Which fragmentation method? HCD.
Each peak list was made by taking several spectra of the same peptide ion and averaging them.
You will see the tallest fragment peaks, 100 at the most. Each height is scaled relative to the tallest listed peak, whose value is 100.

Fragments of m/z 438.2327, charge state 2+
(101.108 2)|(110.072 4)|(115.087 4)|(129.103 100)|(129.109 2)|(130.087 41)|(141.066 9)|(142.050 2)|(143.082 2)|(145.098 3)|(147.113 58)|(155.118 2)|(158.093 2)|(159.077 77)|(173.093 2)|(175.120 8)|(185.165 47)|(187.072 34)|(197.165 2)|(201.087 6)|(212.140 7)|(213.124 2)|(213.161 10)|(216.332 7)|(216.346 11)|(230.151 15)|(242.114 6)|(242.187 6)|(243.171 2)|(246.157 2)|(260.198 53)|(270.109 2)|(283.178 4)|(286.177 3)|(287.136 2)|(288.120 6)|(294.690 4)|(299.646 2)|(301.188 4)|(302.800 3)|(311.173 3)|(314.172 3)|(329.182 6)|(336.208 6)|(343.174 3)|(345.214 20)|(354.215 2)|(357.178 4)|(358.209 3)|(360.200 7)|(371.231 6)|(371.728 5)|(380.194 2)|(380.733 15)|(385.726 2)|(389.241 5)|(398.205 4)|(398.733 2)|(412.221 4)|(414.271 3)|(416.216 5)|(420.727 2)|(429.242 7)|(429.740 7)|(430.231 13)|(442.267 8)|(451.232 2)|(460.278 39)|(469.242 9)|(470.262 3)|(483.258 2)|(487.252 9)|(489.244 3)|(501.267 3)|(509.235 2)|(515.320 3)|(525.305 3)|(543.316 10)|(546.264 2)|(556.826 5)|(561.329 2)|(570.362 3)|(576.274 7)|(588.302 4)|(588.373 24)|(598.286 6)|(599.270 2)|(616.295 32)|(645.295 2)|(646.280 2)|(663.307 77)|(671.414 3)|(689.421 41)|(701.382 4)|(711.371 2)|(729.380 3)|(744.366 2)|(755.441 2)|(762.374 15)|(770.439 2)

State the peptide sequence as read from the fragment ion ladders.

Precursor: m/z 438.2327; charge: 2+; neutral mass: 874.451 Da.

y series, read from the C-terminus, beginning at water plus a proton (19.018):
y1 175.120: +156.102 = R
y2 246.157: +71.037 = A
y3 360.200: +114.043 = N
y4 489.244: +129.044 = E
y5 576.274: +87.030 = S
y6 663.307: +87.033 = S
y7 762.374: +99.067 = V
What is left from the last y ion to MH+: 113.08 = L/I

The peptide matched here is IVSSENAR; its mass is calculated as 874.451 Da. Note that the steps do not separate L from I.

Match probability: 0.99
Matched peaks: 158.093 y1-NH3, 175.120 y1, 185.165 a2, 213.161 b2, 246.157 y2, 343.174 y3-NH3, 360.200 y3, 489.244 y4, 576.274 y5, 645.295 y6-H2O, 646.280 y6-NH3, 663.307 y6, 744.366 y7-H2O, 762.374 y7